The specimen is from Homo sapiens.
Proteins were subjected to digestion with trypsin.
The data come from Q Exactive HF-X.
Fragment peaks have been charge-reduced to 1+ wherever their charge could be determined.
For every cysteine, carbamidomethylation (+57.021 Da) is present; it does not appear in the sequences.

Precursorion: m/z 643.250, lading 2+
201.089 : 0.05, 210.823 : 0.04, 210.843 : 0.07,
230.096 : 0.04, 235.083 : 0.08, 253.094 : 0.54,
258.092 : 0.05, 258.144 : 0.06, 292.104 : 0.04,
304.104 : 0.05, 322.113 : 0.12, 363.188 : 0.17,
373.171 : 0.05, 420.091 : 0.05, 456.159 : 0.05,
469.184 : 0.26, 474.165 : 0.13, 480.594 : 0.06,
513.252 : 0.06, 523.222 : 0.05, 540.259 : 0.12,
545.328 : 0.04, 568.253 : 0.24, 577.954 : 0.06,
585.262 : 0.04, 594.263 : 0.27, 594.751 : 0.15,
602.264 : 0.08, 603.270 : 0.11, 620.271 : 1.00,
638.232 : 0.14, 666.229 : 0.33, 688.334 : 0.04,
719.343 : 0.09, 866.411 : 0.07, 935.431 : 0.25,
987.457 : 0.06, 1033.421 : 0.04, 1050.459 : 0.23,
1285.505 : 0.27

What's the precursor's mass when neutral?
1284.485 Da, from (m/z − 1.00728) × 2.

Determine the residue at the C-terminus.
Residue: lysine (K).

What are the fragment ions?
363.188 (y3); 523.222 (y4); 620.271 (y5); 719.343 (y6); 866.411 (y7); 253.094 (b2); 420.091 (b3); 666.229 (b5); 258.144 (y2-H2O); 602.264 (y5-H2O); 935.431 (y8-H3PO4); 1050.459 (y9-H3PO4); 235.083 (b2-H2O); 322.113 (b3-H3PO4); 469.184 (b4-H3PO4); 568.253 (b5-H3PO4); 638.232 (a5); 594.263 (prec-H3PO4^2); 230.096 (internal PC-CO); 258.092 (internal PC); 474.165 (internal PCSE)

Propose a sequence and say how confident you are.
HDS[+79.9663]FVPCSEK (confidence 99%)

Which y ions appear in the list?
y3, y4, y5, y6 and y7.

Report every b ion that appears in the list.
b2, b3 and b5.

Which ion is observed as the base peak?
mz=620.271; ion=y5; description=the last 5 residues (PCSEK), charge 1+